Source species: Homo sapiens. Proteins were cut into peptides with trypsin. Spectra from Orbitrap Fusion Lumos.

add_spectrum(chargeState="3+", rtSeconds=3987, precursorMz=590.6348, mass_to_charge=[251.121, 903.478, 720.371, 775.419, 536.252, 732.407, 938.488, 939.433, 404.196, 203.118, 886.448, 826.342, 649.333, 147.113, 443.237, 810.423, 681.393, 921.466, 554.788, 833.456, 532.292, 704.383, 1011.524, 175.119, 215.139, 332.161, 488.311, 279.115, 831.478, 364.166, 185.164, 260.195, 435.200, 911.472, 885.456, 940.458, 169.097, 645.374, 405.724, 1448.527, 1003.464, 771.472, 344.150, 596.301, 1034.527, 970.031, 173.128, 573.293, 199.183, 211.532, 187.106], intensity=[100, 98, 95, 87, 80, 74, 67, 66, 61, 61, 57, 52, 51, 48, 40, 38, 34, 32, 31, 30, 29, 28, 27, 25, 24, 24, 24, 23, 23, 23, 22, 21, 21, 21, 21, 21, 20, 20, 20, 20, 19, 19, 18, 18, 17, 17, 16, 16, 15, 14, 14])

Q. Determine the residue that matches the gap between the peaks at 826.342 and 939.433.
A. Observed difference: 113.091. Matching residue: leucine or isoleucine (L/I). Residue mass: 113.084.

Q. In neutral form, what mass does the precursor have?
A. 1768.883 Da, found by subtracting 1.00728 from the m/z and multiplying the difference by 3.

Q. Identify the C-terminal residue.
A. K, lysine.

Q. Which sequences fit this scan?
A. AMDHIEELVSLKPC(+57.02)K
Reliability: confident, 99%

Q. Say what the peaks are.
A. 732.407 is y6, 939.433 is b8, 404.196 is y3, 826.342 is b7, 147.113 is y1, 532.292 is y4, 831.478 is y7, 885.456 is precursor++, 645.374 is y5
Probably co-isolated: FMQASEDLLK [z=2] - 260.195 is y2, 279.115 is b2, 488.311 is y4, 704.383 is y6, 775.419 is y7, 903.478 is y8